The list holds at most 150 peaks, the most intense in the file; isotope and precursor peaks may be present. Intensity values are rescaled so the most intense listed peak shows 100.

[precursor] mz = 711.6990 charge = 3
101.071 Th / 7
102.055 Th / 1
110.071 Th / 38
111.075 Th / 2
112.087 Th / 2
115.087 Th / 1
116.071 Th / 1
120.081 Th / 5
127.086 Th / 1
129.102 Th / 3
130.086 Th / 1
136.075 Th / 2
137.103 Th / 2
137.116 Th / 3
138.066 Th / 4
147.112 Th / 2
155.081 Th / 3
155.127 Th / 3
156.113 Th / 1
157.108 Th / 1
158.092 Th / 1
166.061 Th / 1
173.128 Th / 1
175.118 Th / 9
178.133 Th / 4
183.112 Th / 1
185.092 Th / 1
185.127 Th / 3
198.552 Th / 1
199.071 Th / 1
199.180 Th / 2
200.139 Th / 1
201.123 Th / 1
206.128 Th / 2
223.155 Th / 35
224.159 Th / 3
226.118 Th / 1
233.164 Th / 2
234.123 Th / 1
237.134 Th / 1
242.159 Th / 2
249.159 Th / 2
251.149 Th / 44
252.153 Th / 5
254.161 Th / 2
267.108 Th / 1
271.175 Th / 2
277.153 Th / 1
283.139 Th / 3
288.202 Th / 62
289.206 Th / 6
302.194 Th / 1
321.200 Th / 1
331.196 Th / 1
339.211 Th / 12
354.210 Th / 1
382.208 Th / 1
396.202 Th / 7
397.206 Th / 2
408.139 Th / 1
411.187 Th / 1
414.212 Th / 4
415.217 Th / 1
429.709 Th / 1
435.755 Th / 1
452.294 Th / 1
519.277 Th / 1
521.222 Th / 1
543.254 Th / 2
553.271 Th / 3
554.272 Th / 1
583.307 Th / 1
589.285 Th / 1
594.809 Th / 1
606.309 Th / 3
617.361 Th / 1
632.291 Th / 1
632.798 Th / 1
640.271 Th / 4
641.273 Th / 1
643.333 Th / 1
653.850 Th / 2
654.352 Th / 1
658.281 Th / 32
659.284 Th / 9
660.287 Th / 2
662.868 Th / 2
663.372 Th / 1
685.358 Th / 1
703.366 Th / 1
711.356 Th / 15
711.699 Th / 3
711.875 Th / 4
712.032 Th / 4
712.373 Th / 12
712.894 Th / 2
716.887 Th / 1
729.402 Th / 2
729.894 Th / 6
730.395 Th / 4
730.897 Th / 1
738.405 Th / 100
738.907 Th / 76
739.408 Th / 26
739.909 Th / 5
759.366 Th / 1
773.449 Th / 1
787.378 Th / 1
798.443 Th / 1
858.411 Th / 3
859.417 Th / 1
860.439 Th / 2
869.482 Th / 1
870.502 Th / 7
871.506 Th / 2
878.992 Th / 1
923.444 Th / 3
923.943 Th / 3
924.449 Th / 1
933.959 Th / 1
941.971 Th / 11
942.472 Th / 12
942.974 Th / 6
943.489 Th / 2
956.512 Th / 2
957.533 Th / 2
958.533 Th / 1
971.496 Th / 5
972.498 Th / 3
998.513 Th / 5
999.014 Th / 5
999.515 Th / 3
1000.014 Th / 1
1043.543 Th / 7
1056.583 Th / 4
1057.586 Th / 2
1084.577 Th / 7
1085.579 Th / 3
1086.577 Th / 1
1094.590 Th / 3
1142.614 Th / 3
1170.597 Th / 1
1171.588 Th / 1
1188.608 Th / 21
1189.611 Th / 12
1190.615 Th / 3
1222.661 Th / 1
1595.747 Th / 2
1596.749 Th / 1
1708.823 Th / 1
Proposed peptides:
  HLYEDPRQHSPGVLTDLR - very high, 99%
Modified residues: none
Formula: C93H145N29O29
Intensity explained: 73%
Backbone bonds with an ion: 13 of 17
Protein match: Endoribonuclease Dicer (DICER1, Q9UPY3)
Location: 1719-1736
Protein's organism: Homo sapiens
Neutral mass: 2132.075 Da
Order not shown by the fragments: P6-R7, G12-V13, L14-D16
Identified fragments: 175.118 y1, 288.202 y2, 617.361 y5, 773.449 y7, 870.502 y8, 435.755 y8^2, 957.533 y9, 1094.590 y10, 1222.661 y11, 738.405 y13^2, 860.439 y15^2, 941.971 y16^2, 998.513 y17^2, 251.149 b2, 414.212 b3, 543.254 b4, 658.281 b5, 632.291 b10^2, 923.444 b16^2, 157.108 y1-18, 158.092 y1-17, 271.175 y2-17, 729.402 y13-18^2, 729.894 y13-17^2, 396.202 b3-18, 640.271 b5-18, 223.155 a2, 711.699 precursor^3, 127.086 int(PG-28), 155.081 int(PG), 185.092 int(SP), 249.159 int(LY-28), 254.161 int(PR), 277.153 int(LY), 408.139 int(YED), 519.277 int(PRQH), 521.222 int(LYED), 583.307 int(PGVLTD), 606.309 int(PRQHS), 101.071 immonium Q, 102.055 immonium E, 110.071 immonium H, 112.087 immonium R-17, 136.075 immonium Y, 111.075 immonium H iso1, 224.159 a2 iso1, 252.153 b2 iso1, 289.206 y2 iso1, 397.206 b3-18 iso1, 415.217 b3 iso1, 632.798 b10^2 iso1, 641.273 b5-18 iso1, 659.284 b5 iso1, 660.287 b5 iso2, 712.032 precursor^3 iso1, 730.395 y13-17^2 iso1, 730.897 y13-17^2 iso2, 738.907 y13^2 iso1, 739.408 y13^2 iso2, 739.909 y13^2 iso3, 871.506 y8 iso1, 923.943 b16^2 iso1, 924.449 b16^2 iso2, 942.472 y16^2 iso1, 942.974 y16^2 iso2, 958.533 y9 iso1, 999.014 y17^2 iso1, 999.515 y17^2 iso2, 1000.014 y17^2 iso3

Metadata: Source organism: Homo sapiens. Sample details: strain: HEK293; material: cells; extract: total proteome; method: SILAC labelling; fraction: 01. Protein digestion was performed with trypsin. Note that fragmentation was by HCD.